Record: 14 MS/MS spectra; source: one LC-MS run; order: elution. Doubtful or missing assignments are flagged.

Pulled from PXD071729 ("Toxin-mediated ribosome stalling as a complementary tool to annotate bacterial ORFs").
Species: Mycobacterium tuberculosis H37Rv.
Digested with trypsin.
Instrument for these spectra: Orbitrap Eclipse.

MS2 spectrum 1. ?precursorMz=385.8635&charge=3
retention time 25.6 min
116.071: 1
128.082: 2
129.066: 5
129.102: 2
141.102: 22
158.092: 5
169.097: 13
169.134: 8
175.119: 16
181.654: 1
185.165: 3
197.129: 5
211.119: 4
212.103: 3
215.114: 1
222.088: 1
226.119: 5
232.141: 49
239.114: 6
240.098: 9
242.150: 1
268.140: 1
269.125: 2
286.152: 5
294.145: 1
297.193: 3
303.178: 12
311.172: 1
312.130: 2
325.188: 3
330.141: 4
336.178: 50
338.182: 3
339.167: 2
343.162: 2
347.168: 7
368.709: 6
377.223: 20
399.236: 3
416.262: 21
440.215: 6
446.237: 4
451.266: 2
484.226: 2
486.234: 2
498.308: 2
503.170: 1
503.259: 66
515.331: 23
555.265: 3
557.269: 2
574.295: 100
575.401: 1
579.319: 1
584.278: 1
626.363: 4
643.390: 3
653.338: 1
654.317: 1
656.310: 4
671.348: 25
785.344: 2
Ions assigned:
| m/z | ion |
|---|---|
| 175.119 | y1 |
| 158.092 | y1-NH3 |
| 656.310 | y6 |
| 555.265 | y5 |
| 185.165 | a2 |
| 484.226 | y4 |
| 785.344 | y7 |
Putative peptide: VLGTETAGHDR [leaning, 80%]; else VLGTETAHGDR [doubtful, 10%]
Probable co-eluting peptide: VPAGVDGR (2+), giving b2 197.129, y2 232.141, b4 325.188, y3 347.168, y4 446.237, y5 503.259, y6 574.295, y7 671.348

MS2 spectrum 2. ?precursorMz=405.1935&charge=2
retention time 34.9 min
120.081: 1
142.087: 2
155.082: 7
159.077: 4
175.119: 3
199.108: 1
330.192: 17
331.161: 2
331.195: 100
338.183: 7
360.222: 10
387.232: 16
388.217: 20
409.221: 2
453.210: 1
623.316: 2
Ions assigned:
| m/z | ion |
|---|---|
| 338.183 | y2 |
| 159.077 | a2 |
| 175.119 | y1 |
| 623.316 | y5 |
| 453.210 | y3 |
Putative peptide: DAGIDYR [fairly confident, 90%]
Mods: none
Molecular formula: C34H52N10O13
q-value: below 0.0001
Source protein: propanoyl-CoA C-acyltransferase (ltp1, O33332)
Order not fixed by the main ion series: D1-A2, G3-I4

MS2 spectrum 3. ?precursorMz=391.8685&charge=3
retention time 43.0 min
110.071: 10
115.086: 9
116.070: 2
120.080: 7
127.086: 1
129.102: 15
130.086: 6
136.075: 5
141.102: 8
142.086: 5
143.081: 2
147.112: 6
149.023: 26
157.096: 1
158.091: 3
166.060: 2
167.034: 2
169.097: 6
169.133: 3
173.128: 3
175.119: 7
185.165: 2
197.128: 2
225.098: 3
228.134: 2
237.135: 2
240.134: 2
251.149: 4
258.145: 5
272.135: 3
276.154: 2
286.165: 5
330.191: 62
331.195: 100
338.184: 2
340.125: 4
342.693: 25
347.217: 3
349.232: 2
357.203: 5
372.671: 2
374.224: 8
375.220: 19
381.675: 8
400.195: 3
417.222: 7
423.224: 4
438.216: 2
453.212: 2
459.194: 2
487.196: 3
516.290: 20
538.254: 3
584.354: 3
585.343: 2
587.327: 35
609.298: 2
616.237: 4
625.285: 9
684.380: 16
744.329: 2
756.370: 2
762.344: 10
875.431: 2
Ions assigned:
| m/z | ion |
|---|---|
| 129.102 | y1-H2O |
| 762.344 | y6 |
| 110.071 | imm(H) |
| 625.285 | y5 |
| 115.086 | a2 |
| 381.675 | y6²⁺ |
| 120.080 | imm(F) |
| 130.086 | y1-NH3 |
| 147.112 | y1 |
| 258.145 | y2-H2O |
| 423.224 | y3 |
| 538.254 | y4 |
| 875.431 | y7 |
| 143.081 | b2 |
| 372.671 | y6-H2O²⁺ |
| 438.216 | y7²⁺ |
| 744.329 | y6-H2O |
| 276.154 | y2 |
Putative peptide: AAGVIHSDFEK [confident, 99%]
Mods: none
Molecular formula: C52H80N14O17
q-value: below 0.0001
Source protein: Ribosome-binding ATPase YchF (ychF, O53459)
Order not fixed by the main ion series: G3-V4

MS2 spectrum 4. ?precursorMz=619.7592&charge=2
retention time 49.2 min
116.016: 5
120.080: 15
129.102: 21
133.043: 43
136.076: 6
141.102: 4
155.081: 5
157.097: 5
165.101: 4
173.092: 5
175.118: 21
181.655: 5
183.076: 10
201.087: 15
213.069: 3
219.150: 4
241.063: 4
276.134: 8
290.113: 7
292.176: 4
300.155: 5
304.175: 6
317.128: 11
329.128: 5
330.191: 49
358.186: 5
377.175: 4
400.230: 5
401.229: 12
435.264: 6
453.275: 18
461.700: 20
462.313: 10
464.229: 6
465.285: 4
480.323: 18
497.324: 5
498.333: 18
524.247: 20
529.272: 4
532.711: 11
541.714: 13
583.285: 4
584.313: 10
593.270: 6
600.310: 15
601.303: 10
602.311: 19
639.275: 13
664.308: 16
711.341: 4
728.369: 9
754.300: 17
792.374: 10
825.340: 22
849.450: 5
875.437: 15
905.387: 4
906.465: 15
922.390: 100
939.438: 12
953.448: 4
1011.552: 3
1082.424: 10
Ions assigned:
| m/z | ion |
|---|---|
| 922.390 | y8 |
| 133.043 | imm(C(cam)) |
| 825.340 | y7 |
| 175.118 | y1 |
| 129.102 | a2 |
| 461.700 | y8²⁺ |
| 524.247 | y4 |
| 754.300 | y6 |
| 120.080 | imm(F) |
| 541.714 | y9²⁺ |
| 639.275 | y5 |
| 317.128 | b3 |
| 532.711 | y9-H2O²⁺ |
| 1082.424 | y9 |
| 329.128 | internal C[Carbamidomethyl]PA |
| 157.097 | b2 |
| 377.175 | y3 |
Putative peptide: GVC[Carbamidomethyl]PADDFSDR [confident, 99%]
Mods: carbamidomethylation on C3
Molecular formula: C50H75N15O20S
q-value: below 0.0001
Source protein: Glutamate--cysteine ligase EgtA (egtA, P9WPK7)
Order not fixed by the main ion series: G1-V2, S9-D10
Probable co-eluting peptide: EAVFQAEAAM[Oxidation]R (2+), giving b2 201.087, b3 300.155, y4 464.229, y5 593.270, y6 664.308, y8 939.438

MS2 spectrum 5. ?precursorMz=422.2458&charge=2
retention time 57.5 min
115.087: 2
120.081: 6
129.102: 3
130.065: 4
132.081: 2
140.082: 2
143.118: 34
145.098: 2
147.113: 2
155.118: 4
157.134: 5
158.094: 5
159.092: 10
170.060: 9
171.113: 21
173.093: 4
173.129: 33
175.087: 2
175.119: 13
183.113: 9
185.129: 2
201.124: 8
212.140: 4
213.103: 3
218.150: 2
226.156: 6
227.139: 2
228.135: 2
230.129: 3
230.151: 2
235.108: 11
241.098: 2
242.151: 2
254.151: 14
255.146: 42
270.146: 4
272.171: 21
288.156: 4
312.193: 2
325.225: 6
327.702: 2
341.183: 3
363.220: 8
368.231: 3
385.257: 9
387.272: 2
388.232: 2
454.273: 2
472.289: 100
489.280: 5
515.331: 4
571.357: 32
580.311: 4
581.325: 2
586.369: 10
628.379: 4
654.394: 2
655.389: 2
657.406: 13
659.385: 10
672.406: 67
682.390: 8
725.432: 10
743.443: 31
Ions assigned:
| m/z | ion |
|---|---|
| 657.406 | y6 |
| 175.119 | y1 |
| 586.369 | y5 |
| 159.092 | imm(W) |
| 158.094 | y1-NH3 |
| 515.331 | y4 |
| 230.129 | a2 |
| 387.272 | y3 |
Putative peptide: WAAQIVR [fairly confident, 90%]
Mods: none
Molecular formula: C39H62N12O9
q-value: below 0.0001
Source protein: Conserved protein (Rv0332, O07256)
Order not fixed by the main ion series: I5-V6
Probable co-eluting peptide: VATVSLPR (2+), giving b2 171.113, y2 272.171, y3 385.257, y4 472.289, y5 571.357, y6 672.406, y7 743.443

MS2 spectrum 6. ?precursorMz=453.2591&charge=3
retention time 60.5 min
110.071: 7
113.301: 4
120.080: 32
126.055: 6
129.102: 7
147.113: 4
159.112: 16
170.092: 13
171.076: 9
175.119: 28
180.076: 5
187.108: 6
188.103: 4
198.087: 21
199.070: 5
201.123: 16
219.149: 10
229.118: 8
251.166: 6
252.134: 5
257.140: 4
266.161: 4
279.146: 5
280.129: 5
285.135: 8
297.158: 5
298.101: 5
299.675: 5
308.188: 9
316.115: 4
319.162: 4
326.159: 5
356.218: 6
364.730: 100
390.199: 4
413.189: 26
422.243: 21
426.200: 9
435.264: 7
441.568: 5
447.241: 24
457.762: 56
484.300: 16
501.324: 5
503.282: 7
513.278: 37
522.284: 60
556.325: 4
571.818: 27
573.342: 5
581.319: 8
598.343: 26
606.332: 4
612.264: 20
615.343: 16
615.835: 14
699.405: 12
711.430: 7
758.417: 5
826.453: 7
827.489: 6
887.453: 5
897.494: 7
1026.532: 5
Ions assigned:
| m/z | ion |
|---|---|
| 120.080 | imm(F) |
| 699.405 | y7 |
| 219.149 | a2 |
| 110.071 | imm(H) |
| 129.102 | y1-H2O |
| 503.282 | y5 |
| 319.162 | y3 |
| 147.113 | y1 |
| 606.332 | b11²⁺ |
| 390.199 | y4 |
Putative peptide: FVFHKPVLAGDK [fairly confident, 90%]
Mods: none
Molecular formula: C66H100N16O15
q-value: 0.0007
Source protein: UPF0336 protein Rv0637 (Rv0637, P9WFJ9)
Order not fixed by the main ion series: F1-K5, P6-V7, G10-D11

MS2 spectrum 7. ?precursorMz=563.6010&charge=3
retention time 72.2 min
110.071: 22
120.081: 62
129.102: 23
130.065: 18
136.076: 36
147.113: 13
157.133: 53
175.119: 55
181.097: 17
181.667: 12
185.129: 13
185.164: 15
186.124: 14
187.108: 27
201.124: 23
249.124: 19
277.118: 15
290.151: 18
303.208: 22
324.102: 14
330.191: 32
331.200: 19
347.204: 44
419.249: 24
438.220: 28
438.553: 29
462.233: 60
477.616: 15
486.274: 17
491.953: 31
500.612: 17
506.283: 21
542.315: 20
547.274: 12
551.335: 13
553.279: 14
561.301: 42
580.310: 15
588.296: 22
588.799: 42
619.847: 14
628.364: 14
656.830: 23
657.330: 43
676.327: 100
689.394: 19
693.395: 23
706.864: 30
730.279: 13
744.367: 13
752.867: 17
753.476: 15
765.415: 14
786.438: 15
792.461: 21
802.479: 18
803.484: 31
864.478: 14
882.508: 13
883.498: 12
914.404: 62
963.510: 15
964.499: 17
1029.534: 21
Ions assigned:
| m/z | ion |
|---|---|
| 676.327 | y6 |
| 914.404 | b9 |
| 120.081 | imm(F) |
| 462.233 | y4 |
| 175.119 | y1 |
| 157.133 | a2 |
| 347.204 | y3 |
| 561.301 | y5 |
| 110.071 | imm(H) |
| 185.129 | b2 |
Putative peptide: ALGHGEFSDVDVDTAR [fairly confident, 90%]
Mods: none
Molecular formula: C71H109N21O27
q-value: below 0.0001
Source protein: Broad-specificity linear acyl-CoA dehydrogenase FadE5 (fadE5, O53666)
Order not fixed by the main ion series: A1-L2, G3-D9, T14-A15

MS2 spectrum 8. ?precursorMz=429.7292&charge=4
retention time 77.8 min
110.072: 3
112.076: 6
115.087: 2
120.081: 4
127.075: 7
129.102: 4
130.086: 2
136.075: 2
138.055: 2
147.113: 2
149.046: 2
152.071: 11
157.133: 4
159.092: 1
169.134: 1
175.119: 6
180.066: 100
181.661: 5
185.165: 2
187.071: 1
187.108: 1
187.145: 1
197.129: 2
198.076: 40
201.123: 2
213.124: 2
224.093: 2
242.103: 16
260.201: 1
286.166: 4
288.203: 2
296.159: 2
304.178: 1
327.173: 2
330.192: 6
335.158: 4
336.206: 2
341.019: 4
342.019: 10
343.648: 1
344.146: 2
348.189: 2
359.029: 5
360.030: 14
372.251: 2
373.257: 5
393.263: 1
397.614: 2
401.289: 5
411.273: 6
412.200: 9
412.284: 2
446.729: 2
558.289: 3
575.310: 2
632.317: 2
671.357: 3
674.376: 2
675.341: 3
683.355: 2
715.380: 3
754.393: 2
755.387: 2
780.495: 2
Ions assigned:
| m/z | ion |
|---|---|
| 175.119 | y1 |
| 110.072 | imm(H) |
| 754.393 | y7 |
| 683.355 | y6 |
| 296.159 | b3-NH3 |
Putative peptide: QIAAALDAAHANGVTHR [tentative, 60%]

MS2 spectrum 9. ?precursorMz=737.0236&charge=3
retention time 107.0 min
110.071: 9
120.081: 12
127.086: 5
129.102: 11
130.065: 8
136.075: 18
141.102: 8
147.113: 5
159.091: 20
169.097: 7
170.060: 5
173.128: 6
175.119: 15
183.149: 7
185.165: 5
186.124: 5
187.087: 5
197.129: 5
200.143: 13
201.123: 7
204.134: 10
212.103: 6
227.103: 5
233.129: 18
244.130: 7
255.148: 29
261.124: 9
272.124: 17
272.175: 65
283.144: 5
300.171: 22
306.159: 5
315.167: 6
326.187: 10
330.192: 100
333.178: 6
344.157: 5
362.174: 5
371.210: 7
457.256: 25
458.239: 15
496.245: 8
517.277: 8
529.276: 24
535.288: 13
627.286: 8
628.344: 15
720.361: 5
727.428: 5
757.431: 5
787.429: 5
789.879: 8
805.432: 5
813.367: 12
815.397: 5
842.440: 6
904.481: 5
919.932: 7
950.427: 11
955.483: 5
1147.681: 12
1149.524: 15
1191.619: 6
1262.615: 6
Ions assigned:
| m/z | ion |
|---|---|
| 272.175 | a2 |
| 300.171 | b2 |
| 159.091 | imm(W) |
| 136.075 | imm(Y) |
| 1149.524 | y9 |
| 813.367 | y6 |
| 950.427 | y7 |
| 129.102 | y1-H2O |
| 204.134 | y2 |
| 110.071 | imm(H) |
| 496.245 | y4 |
| 789.879 | y14²⁺ |
| 627.286 | y5 |
| 371.210 | b3 |
| 919.932 | y16²⁺ |
| 333.178 | y3 |
| 315.167 | y3-H2O |
| 1262.615 | y10 |
| 186.124 | y2-H2O |
| 147.113 | y1 |
| 362.174 | internal PYT |
Putative peptide: WLAPYTGSAIAQHWMYEGK [confident, 99%]
Mods: none
Molecular formula: C104H145N25O27S
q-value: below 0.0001
Source protein: ATP synthase subunit alpha (atpA, P9WPU7)
Order not fixed by the main ion series: W1-L2, P4-Y5, T6-A9, A11-Q12

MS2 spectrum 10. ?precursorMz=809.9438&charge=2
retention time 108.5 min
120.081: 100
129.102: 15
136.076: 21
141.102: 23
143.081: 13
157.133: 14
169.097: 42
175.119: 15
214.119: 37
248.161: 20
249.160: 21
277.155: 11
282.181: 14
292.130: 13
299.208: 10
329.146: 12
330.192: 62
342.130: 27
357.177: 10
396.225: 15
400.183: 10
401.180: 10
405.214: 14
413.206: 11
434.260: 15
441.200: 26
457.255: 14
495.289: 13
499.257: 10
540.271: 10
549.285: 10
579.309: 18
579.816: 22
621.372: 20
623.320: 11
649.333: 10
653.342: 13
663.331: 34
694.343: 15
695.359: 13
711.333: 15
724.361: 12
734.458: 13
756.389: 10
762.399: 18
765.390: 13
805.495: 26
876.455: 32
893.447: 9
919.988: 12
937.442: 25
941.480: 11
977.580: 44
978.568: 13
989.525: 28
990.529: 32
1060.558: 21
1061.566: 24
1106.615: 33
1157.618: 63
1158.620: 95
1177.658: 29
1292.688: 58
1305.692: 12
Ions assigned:
| m/z | ion |
|---|---|
| 1292.688 | y12 |
| 977.580 | y9 |
| 214.119 | b3 |
| 1106.615 | y10 |
| 1177.658 | y11 |
| 805.495 | y7 |
| 136.076 | imm(Y) |
| 621.372 | y5 |
| 175.119 | y1 |
| 143.081 | b2 |
| 734.458 | y6 |
Putative peptide: AAAIDAETAAIVAYLR [confident, 99%]
Mods: none
Molecular formula: C72H119N19O23
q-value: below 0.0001
Source protein: Putative S-adenosyl-L-methionine-dependent methyltransferase Rv0146 (Rv0146, P9WFJ3)
Order not fixed by the main ion series: T8-A9, V12-L15
Probable co-eluting peptide: LYQFAAAGDLAFPAINVNDSVTK (3+), giving y2 248.161, b2 277.155, b3 405.214, y4 434.260, y5 549.285, b5 623.320, y6 663.331, y7 762.399, b7 765.390, b9 937.442, y9 989.525, y10 1060.558, y11 1157.618

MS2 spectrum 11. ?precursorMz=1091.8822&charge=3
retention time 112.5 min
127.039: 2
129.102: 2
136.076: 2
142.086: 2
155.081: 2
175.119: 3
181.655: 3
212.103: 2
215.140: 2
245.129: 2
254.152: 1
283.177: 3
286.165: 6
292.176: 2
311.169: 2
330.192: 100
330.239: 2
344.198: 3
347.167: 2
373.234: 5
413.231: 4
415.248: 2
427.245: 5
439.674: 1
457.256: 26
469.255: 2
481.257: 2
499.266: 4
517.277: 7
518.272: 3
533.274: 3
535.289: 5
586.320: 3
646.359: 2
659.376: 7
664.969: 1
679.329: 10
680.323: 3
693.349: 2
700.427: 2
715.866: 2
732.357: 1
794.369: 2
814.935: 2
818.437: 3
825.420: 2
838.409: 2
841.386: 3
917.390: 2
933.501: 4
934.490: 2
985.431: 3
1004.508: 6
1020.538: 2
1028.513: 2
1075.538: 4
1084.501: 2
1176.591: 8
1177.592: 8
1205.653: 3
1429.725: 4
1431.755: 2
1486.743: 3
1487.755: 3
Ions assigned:
| m/z | ion |
|---|---|
| 1177.592 | y12 iso1 |
| 1176.591 | y12 |
| 1004.508 | y10 |
| 1075.538 | y11 |
| 1429.725 | y15 |
| 1487.755 | y16 iso1 |
| 1486.743 | y16 |
| 533.274 | y5 |
| 175.119 | y1 |
| 818.437 | y8 |
| 586.320 | b5 |
| 347.167 | y3 |
| 934.490 | y20-NH3²⁺ |
| 215.140 | a2 |
| 646.359 | y6 |
Putative peptide: ELPFVIGSEVC[Carbamidomethyl]GTVEAVGPGVTAADTAISVGDR [fairly confident, 90%]
Mods: carbamidomethylation on C11
Molecular formula: C141H229N37O50S
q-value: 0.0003
Source protein: Probable quinone reductase Qor (NADPH:quinone reductase) (Zeta-crystallin homolog protein) (qor, O53146)
Order not fixed by the main ion series: E1-V5, I6-V17, P19-V21, A24-D25, T26-A27, S29-V30, G31-D32

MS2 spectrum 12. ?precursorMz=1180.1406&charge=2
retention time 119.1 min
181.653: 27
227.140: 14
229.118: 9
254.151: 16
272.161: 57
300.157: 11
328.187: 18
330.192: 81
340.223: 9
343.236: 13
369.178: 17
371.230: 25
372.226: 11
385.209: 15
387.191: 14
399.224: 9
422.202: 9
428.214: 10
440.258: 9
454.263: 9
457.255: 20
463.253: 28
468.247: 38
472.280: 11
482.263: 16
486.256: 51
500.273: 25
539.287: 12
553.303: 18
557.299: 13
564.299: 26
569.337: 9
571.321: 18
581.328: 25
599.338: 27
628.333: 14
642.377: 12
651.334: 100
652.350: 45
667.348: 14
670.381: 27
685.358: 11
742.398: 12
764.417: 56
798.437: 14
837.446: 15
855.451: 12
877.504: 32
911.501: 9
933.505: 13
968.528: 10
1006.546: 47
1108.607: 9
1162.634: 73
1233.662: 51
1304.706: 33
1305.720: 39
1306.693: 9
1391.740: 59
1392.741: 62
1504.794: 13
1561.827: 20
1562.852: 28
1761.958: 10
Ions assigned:
| m/z | ion |
|---|---|
| 651.334 | y7 |
| 1162.634 | y12 |
| 1392.741 | y15 iso1 |
| 1391.740 | y15 |
| 272.161 | b3 |
| 764.417 | y8 |
| 486.256 | b5 |
| 1233.662 | y13 |
| 1006.546 | y10 |
| 1305.720 | y14 iso1 |
| 468.247 | b5-H2O |
| 1304.706 | y14 |
| 877.504 | y9 |
| 463.253 | y5 |
| 599.338 | b6 |
| 670.381 | b7 |
| 564.299 | y6 |
| 371.230 | b4 |
| 581.328 | b6-H2O |
| 1561.827 | y17 |
| 328.187 | internal LVD |
| 254.151 | b3-H2O |
| 837.446 | b9-H2O |
| 385.209 | internal GLVD |
| 798.437 | b8 |
| 343.236 | a4 |
| 855.451 | b9 |
| 300.157 | internal DLA |
| 428.214 | internal DLAQ |
| 968.528 | b10 |
| 1108.607 | b12-H2O |
| 399.224 | internal VDLA |
| 229.118 | internal DL |
Putative peptide: TGLVDLAQGLSAAGVEIISTGSTAK [confident, 99%]
Mods: none
Molecular formula: C101H175N27O37
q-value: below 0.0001
Source protein: Bifunctional purine biosynthesis protein PurH (purH, P9WHM7)
Order not fixed by the main ion series: T1-L3, G14-V15, G21-K25

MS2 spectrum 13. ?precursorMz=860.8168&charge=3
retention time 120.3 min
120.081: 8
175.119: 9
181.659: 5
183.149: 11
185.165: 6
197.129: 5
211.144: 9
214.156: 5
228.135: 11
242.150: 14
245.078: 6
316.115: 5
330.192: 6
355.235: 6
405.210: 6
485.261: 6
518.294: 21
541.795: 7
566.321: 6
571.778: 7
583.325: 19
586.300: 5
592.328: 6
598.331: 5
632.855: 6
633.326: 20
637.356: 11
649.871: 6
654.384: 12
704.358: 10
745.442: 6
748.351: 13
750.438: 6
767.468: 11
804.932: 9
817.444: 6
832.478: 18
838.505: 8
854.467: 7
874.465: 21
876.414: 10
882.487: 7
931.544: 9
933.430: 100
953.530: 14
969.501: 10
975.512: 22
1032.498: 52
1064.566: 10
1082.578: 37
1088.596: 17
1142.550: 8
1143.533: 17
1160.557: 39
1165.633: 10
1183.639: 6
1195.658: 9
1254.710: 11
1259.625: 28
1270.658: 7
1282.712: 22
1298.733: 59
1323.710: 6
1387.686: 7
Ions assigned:
| m/z | ion |
|---|---|
| 1298.733 | y12 |
| 1282.712 | b12 |
| 975.512 | y9 |
| 874.465 | y8 |
| 518.294 | y4 |
| 633.326 | y5 |
| 583.325 | b11-H2O²⁺ |
| 1088.596 | y10 |
| 183.149 | internal PI-CO |
| 228.135 | b2 |
| 1254.710 | a12 |
| 1165.633 | b11-H2O |
| 704.358 | y6 |
| 969.501 | b9 |
| 211.144 | internal PI |
| 175.119 | y1 |
| 882.487 | b8 |
| 1183.639 | b11 |
| 649.871 | y12²⁺ |
| 592.328 | b11²⁺ |
| 485.261 | b9²⁺ |
| 632.855 | b12-H2O²⁺ |
| 817.444 | y7 |
| 197.129 | internal VP |
Putative peptide: INRPSSLNSLTVPILTGIADTLER [confident, 99%]
Mods: none
Molecular formula: C112H194N32O37
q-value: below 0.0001
Source protein: Probable enoyl-CoA hydratase EchA11 (Enoyl hydrase) (Unsaturated acyl-CoA hydratase) (Crotonase) (echA11, O06541)
Order not fixed by the main ion series: I1-N2, R3-N8, L10-T11, P13-I14, T21-E23
Probable co-eluting peptide: QLLLDALADELQVQVGQDDLTER (3+), giving b2 242.150, b3 355.235, y3 405.210, b6 654.384, y6 748.351, b7 767.468, b8 838.505, y8 933.430, b9 953.530, y9 1032.498, b10 1082.578, y10 1160.557, b11 1195.658, y11 1259.625, b12 1323.710, y12 1387.686

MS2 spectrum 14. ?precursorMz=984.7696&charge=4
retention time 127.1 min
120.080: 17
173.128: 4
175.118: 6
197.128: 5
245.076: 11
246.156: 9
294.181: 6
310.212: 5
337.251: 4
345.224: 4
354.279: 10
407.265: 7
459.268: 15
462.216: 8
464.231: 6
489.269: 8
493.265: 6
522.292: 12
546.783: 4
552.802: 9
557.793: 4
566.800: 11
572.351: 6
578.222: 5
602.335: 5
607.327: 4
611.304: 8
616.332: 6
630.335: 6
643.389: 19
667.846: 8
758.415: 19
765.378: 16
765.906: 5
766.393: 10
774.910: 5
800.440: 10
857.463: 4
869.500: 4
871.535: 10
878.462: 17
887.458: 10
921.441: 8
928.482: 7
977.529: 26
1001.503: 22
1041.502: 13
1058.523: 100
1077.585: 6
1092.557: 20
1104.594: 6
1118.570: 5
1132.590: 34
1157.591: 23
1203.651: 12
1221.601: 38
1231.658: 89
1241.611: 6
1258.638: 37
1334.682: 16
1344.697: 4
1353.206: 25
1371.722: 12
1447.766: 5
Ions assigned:
| m/z | ion |
|---|---|
| 1058.523 | y10 |
| 1231.658 | b13 |
| 1258.638 | y12 |
| 1132.590 | b12 |
| 1353.206 | y25²⁺ |
| 1157.591 | y11 |
| 1001.503 | y9 |
| 1092.557 | y20²⁺ |
| 758.415 | y7 |
| 643.389 | y6 |
| 120.080 | imm(F) |
| 459.268 | y4 |
| 1041.502 | y10-NH3 |
| 1371.722 | y13 |
| 522.292 | internal PPVLD |
| 566.800 | b12²⁺ |
| 245.076 | internal DE |
| 887.458 | y8 |
| 800.440 | b8 |
| 246.156 | y2 |
| 407.265 | internal PPVL |
| 630.335 | b6 |
| 294.181 | internal VPP |
| 175.118 | y1 |
| 1241.611 | y12-NH3 |
| 616.332 | b13²⁺ |
| 493.265 | b11²⁺ |
| 572.351 | y5 |
| 1104.594 | b22²⁺ |
| 197.128 | internal VP |
| 310.212 | internal PVL |
| 345.224 | y3 |
| 1344.697 | y25-NH3²⁺ |
| 607.327 | b13-H2O²⁺ |
| 857.463 | b9 |
| 557.793 | b12-H2O²⁺ |
Putative peptide: GPHPIQGIGAGFVPPVLDQDLVDEIITVGNEDALNVAR [confident, 99%]
Mods: none
Molecular formula: C175H279N47O56
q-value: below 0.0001
Source protein: O-acetylserine sulfhydrylase (cysK1, P9WP55)
Order not fixed by the main ion series: G1-Q6, G7-I8, A10-G11, P14-D18, Q19-V22, D23-I25